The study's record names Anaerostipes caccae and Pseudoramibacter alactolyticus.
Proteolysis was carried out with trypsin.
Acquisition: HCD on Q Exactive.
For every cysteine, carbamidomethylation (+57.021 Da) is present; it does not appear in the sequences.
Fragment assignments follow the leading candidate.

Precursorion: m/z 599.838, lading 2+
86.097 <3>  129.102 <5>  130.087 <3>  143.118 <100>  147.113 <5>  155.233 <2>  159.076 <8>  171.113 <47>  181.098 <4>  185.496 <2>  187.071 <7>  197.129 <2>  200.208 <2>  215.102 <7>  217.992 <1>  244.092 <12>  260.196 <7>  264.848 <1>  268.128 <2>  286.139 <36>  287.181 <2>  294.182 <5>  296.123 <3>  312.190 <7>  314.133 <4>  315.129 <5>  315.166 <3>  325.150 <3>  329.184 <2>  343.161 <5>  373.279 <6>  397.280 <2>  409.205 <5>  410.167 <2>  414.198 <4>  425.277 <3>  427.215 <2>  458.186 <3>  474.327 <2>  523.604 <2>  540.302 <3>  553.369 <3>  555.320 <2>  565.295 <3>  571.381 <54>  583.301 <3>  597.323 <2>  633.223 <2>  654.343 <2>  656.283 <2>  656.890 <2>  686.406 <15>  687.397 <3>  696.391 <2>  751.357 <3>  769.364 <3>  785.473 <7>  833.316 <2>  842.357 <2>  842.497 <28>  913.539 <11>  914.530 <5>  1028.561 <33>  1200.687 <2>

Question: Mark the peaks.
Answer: y1 = 147.113; y2 = 260.196; y3 = 373.279; y4 = 474.327; y5 = 571.381; y6 = 686.406; y7 = 785.473; y8 = 842.497; y9 = 913.539; y10 = 1028.561; b2 = 171.113; b3 = 286.139; b5 = 414.198; y1-H2O = 129.102; y1-NH3 = 130.087; y5-H2O = 553.369; b3-H2O = 268.128; a2 = 143.118; internal-DA-CO = 159.076; internal-DA = 187.071; internal-VD = 215.102; internal-DAG = 244.092; internal-PTI-H2O = 294.182; internal-DPT-H2O = 296.123; internal-PTI = 312.190; internal-DPT = 314.133; internal-VDAG = 343.161; internal-PTIL = 425.277; internal-DPTI = 427.215; Imm-L/I = 86.097

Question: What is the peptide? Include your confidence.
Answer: AVDAGVDPTILK, probability 0.99